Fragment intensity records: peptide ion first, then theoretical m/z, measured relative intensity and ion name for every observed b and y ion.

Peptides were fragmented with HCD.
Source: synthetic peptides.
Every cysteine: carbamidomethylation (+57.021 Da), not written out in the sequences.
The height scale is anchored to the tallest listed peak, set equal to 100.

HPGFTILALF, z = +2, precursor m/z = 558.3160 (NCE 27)
166.086 (81) = y1
235.119 (6) = b2
279.170 (29) = y2
327.174 (3) = b6^2
350.207 (2) = y3
383.716 (25) = b7^2
419.235 (17) = b8^2
439.209 (1) = b4
475.777 (1) = b9^2
540.257 (4) = b5
653.341 (26) = b6
766.425 (37) = b7
837.462 (100) = b8
950.546 (37) = b9

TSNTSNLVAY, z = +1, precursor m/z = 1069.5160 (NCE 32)
182.081 (4) = y1
189.087 (8) = b2
253.118 (5) = y2
303.130 (50) = b3
352.187 (4) = y3
404.178 (42) = b4
491.210 (11) = b5
605.253 (29) = b6
718.337 (100) = b7
817.405 (18) = b8
888.442 (5) = b9

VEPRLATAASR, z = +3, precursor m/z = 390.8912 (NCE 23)
229.118 (11) = b2
333.188 (2) = y3
404.225 (2) = y4
471.778 (100) = y9^2
505.273 (1) = y5
536.299 (9) = y10^2

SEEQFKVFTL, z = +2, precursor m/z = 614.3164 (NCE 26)
132.102 (36) = y1
217.082 (85) = b2
233.150 (100) = y2
346.124 (27) = b3
380.218 (11) = y3
424.711 (3) = b7^2
441.758 (2) = y7^2
474.183 (21) = b4
479.286 (5) = y4
498.245 (5) = b8^2
506.279 (8) = y8^2
548.769 (14) = b9^2
607.381 (32) = y5
621.251 (25) = b5
749.346 (10) = b6
754.450 (56) = y6
848.415 (43) = b7
882.508 (30) = y7
995.483 (65) = b8
1011.551 (45) = y8
1096.531 (25) = b9